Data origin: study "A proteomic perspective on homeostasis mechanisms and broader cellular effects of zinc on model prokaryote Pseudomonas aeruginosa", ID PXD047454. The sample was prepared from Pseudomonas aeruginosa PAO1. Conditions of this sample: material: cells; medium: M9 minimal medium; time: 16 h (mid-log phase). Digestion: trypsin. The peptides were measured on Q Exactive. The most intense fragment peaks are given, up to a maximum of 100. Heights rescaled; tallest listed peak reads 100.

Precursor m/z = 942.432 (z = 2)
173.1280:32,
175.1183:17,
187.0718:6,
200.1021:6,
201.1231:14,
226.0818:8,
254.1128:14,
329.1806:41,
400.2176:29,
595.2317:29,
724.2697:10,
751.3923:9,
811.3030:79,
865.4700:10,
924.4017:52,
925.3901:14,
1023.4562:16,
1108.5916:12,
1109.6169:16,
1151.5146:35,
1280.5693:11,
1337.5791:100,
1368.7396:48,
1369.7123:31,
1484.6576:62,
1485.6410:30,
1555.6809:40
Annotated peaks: 173.1280 -> a2, 175.1183 -> y1, 187.0718 -> GE internal, 200.1021 -> QA internal, 201.1231 -> b2, 329.1806 -> b3, 400.2176 -> b4, 595.2317 -> y4, 724.2697 -> y5, 811.3030 -> y6, 1023.4562 -> y8, 1151.5146 -> y9, 1337.5791 -> y11, 1484.6576 -> y12, 1555.6809 -> y13
Call: SIQAFGEQVISEMC(cam)ER, probability 0.99
PTMs: carbamidomethylation on C14; Monoisotopic mass: 1882.8553 Da; Explained intensity: 67%; From protein: Methylenetetrahydrofolate reductase (metF, Q9I687); Measured neutral mass: 1882.849 Da; Order taken from the database: S1-I2, G6-E7, V9-I10, M13-E15